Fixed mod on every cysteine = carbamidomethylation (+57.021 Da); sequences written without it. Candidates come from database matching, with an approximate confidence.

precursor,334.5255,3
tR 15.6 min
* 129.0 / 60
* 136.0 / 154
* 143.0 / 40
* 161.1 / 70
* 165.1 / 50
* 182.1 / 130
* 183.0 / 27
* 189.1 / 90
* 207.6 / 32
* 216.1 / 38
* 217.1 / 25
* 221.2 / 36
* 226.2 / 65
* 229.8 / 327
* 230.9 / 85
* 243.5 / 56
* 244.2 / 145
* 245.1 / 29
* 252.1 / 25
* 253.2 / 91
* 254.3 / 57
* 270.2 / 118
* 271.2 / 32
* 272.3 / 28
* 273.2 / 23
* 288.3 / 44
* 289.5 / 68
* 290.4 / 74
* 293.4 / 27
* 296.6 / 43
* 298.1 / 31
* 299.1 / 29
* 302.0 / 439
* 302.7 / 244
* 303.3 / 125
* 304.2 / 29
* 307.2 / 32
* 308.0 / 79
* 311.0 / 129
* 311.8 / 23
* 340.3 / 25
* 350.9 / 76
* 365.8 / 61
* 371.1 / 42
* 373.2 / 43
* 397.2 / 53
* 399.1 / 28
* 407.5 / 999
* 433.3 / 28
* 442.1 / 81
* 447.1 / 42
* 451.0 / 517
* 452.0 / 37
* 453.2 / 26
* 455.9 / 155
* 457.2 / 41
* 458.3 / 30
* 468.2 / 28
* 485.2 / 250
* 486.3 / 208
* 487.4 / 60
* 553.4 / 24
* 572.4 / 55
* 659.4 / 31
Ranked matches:
* TSLKDNVPK | 99%
PTMs: none; Elemental formula: C43H76N12O15; Precursor error: -0.6 ppm; Matched intensity: 39%; Cleavages seen: 7 of 8; Protein: Apolipoprotein B-100 (APOB, P04114); Organism: Homo sapiens; Measured neutral mass: 1000.555 Da; Peptide ends: one end was not made by the enzyme
Interpreted peaks:
- y2 +PK, 244.2
- y4 +NV, 457.2
- y5 +D, 572.4
- y7(2+) +LK, 407.5
- y8(2+) +S, 451.0
- b2 +TS, 189.1
- b3 +L, 302.0
- b6 +KDN, 659.4
- a2, 161.1

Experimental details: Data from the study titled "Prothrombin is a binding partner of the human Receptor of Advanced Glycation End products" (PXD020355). The specimen is from Homo sapiens. Recorded for this sample: material: plasma; extract: pull-down eluate, SDS-PAGE gel band, trypsin and chymotrypsin in-gel digest; fraction: gel spot 35. Peptides were generated by digestion with chymotrypsin. Instrument: LTQ Orbitrap, CID. Fragment m/z values are accurate only to about 0.5.